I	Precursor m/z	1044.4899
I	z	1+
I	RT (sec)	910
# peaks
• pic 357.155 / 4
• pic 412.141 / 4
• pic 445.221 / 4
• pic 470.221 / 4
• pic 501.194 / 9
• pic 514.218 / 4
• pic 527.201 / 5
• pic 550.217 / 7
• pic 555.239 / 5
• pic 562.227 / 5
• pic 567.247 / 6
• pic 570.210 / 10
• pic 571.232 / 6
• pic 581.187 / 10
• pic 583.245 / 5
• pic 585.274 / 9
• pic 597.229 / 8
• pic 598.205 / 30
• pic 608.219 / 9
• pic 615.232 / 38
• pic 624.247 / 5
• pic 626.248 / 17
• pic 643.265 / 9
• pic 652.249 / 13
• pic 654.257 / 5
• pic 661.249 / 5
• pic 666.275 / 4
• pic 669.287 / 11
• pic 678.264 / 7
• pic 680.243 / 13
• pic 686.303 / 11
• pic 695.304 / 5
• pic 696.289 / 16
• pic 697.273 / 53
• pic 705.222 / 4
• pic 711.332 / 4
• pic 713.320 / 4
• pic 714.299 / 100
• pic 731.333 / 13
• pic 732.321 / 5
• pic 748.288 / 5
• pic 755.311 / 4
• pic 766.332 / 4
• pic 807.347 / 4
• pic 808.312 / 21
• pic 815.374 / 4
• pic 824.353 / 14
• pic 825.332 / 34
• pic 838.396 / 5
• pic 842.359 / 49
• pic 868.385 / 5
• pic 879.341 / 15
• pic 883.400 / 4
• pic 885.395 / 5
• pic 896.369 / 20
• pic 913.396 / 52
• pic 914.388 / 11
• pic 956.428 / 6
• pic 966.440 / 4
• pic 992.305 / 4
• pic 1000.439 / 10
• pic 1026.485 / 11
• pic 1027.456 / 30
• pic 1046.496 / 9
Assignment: AEENGNVQAL (almost certain)
Modifications: none | Chemical formula: C42H69N13O18 | Precursor error: -5.5 ppm | Cleavages seen: 5 of 9 | Observed mass: 1043.483 Da
What each peak is:
b5+ 501.194
b6+ 615.232
b7+ 714.299
b8+ 842.359
b9+ 913.396
y9-NH3+ 956.428
b6-H2O+ 597.229
b6-NH3+ 598.205
b7-H2O+ 696.289
b7-NH3+ 697.273
b8-H2O+ 824.353
b8-NH3+ 825.332
b9-NH3+ 896.369
a7+ 686.303
a9+ 885.395
precursor-H2O+ 1026.485
precursor-NH3+ 1027.456
b9+ isotope 914.388

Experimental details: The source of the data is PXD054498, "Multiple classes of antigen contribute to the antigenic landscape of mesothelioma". The sample was prepared from Homo sapiens. The sample: material: pleural effusion cells; clinical group: epithelioid malignant pleural mesothelioma; extract: HLA class I peptides (W6/32 immunoprecipitation). There was no protease digestion in this experiment. Instrument used: Bruker Daltonics timsTOF series.